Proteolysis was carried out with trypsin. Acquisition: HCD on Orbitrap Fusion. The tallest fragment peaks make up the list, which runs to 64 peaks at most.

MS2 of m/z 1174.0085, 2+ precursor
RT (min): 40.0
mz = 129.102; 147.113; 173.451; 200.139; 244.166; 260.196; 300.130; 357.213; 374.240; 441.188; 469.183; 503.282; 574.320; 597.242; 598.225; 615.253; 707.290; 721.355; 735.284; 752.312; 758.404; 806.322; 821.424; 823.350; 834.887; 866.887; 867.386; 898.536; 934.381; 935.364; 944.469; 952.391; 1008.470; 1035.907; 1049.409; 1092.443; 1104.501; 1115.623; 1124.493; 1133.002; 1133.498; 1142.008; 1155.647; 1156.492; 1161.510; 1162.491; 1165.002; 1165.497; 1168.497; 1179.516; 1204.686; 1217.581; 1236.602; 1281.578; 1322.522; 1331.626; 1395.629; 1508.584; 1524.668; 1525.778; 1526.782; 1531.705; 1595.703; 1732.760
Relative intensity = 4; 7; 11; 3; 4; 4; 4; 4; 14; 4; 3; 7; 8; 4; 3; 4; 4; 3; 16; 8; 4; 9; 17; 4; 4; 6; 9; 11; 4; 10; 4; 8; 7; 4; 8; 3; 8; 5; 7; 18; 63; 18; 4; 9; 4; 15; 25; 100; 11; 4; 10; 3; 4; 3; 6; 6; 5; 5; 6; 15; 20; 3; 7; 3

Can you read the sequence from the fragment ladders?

The precursor ion at m/z 1174.0085 carries charge 2+, so its neutral mass is 2346.002 Da.

For the y series, read from the C-terminus and start from water plus a proton (19.018):
y1 147.113: +128.095 = K
y2 260.196: +113.083 = L/I
y3 374.240: +114.044 = N
y4 503.282: +129.042 = E
y5 574.320: +71.038 = A
y6 721.355: +147.035 = M(+15.99)
y? 1008.470: +287.115 = maybe T + W; order not shown
y? 1168.497: +160.027 = C(+57.02)
y? 1281.578: +113.081 = L/I
y? 1395.629: +114.051 = N
y? 1524.668: +129.039 = E
y? 1595.703: +71.035 = A
y? 1732.760: +137.057 = H
How far from the last y ion to MH+? 614.25 = an unread stretch

b series, read from the N-terminus, starting from a proton (1.007):
b? 300.130: +299.123 = an unread stretch
b? 615.253: +315.123 = maybe E + W; order not shown
b? 752.312: +137.059 = H
b? 823.350: +71.038 = A
b? 952.391: +129.041 = E
b? 1179.516: +227.125 = maybe A + R, or L/I + N, or Q + V; order not shown

So far the sequence reads [299.123 Da][315.123 Da]HAENLC[Carbamidomethyl][287.115 Da]M[Oxidation]AENLK, with masses in place of the unread parts. Read L as L or I.

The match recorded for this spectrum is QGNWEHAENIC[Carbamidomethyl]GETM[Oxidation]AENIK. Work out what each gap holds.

- QGN: calculated 299.123, observed 299.123
- WE: calculated 315.122, observed 315.123
- GET: calculated 287.112, observed 287.115
The peptide's calculated mass is 2346.000 Da.

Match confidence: 99%
Matched peaks: p-NH3++ at 1165.497 | p-H2O++ at 1165.002 | p-CH4SO++ at 1142.008 | b6-NH3+ at 735.284 | b10-NH3+ at 1162.491 | y3+ at 374.240 | y10+ at 1168.497 | b8-NH3+ at 935.364 | y15++ M+1 at 867.386 | b7-NH3+ at 806.322 | y10-CH4SO+ at 1104.501 | y5+ at 574.320 | b8+ at 952.391 | b6+ at 752.312 | b9-NH3+ at 1049.409 | y4+ at 503.282 | y1+ at 147.113 | y9+ at 1008.470 | y14+ at 1595.703 | y15++ at 866.887 | y13+ at 1524.668 | b11-NH3+ at 1322.522 | y12-CH4SO+ at 1331.626 | b13-NH3+ at 1508.584 | y12+ at 1395.629 | b7+ at 823.350 | y15-CH4SO++ at 834.887 | y2+ at 260.196 | b5-H2O+ at 597.242 | b10+ at 1179.516 | b5+ at 615.253 | y1-H2O+ at 129.102 | b18-NH3++ at 1035.907 | y9-CH4SO+ at 944.469 | y7-CH4SO+ at 758.404 | b8-H2O+ at 934.381 | b3+ at 300.130 | y3-NH3+ at 357.213 | b10-H2O+ at 1161.510 | y6+ at 721.355 | y14-CH4SO+ at 1531.705 | b5-NH3+ at 598.225 | y11+ at 1281.578 | b4-NH3+ at 469.183 | y11-CH4SO+ at 1217.581 | b19-NH3++ at 1092.443 | y15+ at 1732.760